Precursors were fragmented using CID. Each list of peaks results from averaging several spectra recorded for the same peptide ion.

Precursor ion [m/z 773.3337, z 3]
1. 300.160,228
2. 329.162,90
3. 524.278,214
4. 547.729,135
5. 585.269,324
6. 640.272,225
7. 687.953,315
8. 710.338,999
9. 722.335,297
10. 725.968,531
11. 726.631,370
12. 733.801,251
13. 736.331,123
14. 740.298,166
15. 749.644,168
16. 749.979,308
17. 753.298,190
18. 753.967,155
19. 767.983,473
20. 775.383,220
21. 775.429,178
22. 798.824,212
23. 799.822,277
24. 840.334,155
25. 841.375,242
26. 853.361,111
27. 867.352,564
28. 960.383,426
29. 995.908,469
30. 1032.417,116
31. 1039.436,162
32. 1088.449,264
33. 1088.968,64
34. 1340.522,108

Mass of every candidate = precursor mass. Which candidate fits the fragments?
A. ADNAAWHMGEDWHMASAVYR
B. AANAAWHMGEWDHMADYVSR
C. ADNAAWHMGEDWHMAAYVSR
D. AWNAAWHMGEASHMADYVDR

Pick B, AANAAWHMGEWDHMADYVSR. Number of matched b and y ions: 0 for A, 15 for B, 1 for C and 0 for D.

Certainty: confident, 99%
Peak identities:
710.338 → y6+
867.352 → y14++
725.968 → y18+++
995.908 → y16++
960.383 → y15++
585.269 → b6+
687.953 → y17+++
749.979 → y19+++ isotope
722.335 → b7+
1088.449 → y18++
841.375 → y7+
640.272 → y10++
524.278 → y4+
798.824 → y13++
749.644 → y19+++
1039.436 → b10+
840.334 → b15++
853.361 → b8+
1340.522 → b12+
329.162 → int AAW
1088.968 → y18++ isotope